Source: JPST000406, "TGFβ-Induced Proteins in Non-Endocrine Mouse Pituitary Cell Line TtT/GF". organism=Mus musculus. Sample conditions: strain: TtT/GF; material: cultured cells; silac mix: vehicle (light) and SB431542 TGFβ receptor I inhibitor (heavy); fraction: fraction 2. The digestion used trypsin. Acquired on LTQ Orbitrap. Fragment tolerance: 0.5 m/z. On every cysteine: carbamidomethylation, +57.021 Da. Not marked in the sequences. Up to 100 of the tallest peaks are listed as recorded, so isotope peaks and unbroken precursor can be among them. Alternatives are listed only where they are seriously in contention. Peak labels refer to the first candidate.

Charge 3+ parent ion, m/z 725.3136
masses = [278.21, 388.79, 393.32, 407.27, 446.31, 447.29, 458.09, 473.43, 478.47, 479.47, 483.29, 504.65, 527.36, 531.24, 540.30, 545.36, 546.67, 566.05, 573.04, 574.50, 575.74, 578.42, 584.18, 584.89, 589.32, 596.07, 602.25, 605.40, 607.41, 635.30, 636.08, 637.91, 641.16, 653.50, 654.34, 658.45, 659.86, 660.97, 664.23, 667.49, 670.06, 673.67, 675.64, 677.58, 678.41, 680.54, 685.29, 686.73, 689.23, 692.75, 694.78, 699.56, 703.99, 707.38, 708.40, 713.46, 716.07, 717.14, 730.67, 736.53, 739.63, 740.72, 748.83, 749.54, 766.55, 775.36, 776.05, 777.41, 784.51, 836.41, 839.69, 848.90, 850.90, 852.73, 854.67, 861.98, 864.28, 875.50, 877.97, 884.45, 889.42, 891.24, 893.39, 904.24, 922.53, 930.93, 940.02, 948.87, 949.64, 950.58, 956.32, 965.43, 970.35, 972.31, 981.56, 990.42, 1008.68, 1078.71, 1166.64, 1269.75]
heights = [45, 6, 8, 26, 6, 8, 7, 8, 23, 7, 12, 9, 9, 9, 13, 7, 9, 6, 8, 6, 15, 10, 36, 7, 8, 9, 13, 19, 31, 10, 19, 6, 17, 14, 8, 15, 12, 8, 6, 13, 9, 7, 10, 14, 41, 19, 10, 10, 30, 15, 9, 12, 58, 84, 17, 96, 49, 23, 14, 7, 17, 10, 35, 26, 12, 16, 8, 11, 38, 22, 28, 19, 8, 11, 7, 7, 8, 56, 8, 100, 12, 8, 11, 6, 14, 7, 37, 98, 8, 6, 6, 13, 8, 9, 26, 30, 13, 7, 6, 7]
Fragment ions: 278.21 [y2]; 407.27 [y3]; 478.47 [y4]; 607.41 [y5]; 678.41 [y6]; 749.54 [y7]; 893.39 [y9]; 447.29 [y9^2]; 605.40 [y13^2]; 990.42 [y21^2]; 578.42 [b7]; 707.38 [b8]; 965.43 [b10]; 483.29 [b10^2]; 540.30 [b12^2]; 1166.64 [b13]; 584.18 [b13^2]; 713.46 [b16^2]; 748.83 [b17^2]; 784.51 [b18^2]; 848.90 [b19^2]; 884.45 [b20^2]; 948.87 [b21^2]; 589.32 [y5-H2O]; 531.24 [b12-H2O^2]; 775.36 [b18-H2O^2]; 940.02 [b21-H2O^2]; 670.06 [y14^2 or b15^2]; 836.41 [b9 or y8]; 875.50 [b20-H2O^2 or y9-H2O]; 479.47 [y4 13C]; 708.40 [b8 13C]
Possible peptides: {"GHPSAGAEEEGGSDGSAAEAEPR(+6.02)": 0.99}
Formula: C79[13C]6H130N28O39
Monoisotopic mass: 2172.9251 Da
Precursor error: -2.8 ppm
Explained intensity: 55%
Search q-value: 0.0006
Taxon: Mus musculus
Residues whose order the peaks leave open: G1-H2, P3-A7, G15-S16, P22-R23